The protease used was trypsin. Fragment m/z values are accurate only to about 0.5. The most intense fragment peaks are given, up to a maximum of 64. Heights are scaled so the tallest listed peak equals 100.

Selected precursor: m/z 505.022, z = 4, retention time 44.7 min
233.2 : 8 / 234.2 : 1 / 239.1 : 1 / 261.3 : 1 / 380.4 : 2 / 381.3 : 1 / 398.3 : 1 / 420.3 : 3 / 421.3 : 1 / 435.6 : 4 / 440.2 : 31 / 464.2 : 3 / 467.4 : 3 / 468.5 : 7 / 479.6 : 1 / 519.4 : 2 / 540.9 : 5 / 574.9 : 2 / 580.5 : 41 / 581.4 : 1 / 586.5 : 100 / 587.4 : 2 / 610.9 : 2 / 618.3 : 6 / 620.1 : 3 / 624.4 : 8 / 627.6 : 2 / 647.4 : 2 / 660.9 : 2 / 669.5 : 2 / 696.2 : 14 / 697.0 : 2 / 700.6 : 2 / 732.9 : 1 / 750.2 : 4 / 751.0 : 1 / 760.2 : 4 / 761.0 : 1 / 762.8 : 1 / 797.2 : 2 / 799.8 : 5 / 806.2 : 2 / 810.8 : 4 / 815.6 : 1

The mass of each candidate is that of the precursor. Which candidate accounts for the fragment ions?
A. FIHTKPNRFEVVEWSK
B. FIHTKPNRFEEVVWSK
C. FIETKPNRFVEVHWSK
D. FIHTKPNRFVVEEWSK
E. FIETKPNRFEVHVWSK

Option: B; peptide: FIHTKPNRFEEVVWSK. Matched b and y ions by option: 15 for A, 20 for B, 6 for C, 15 for D and 9 for E.

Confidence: 99%
Identified fragments: {"233.2": "a2", "380.4": "b3-H2O", "420.3": "y3", "421.3": "y3 iso1", "519.4": "y4", "540.9": "y13+++", "580.5": "y14-H2O+++", "586.5": "y14+++", "618.3": "y5", "696.2": "y11++", "700.6": "b11++", "750.2": "b12++", "760.2": "y12++", "799.8": "b13++", "810.8": "y13++"}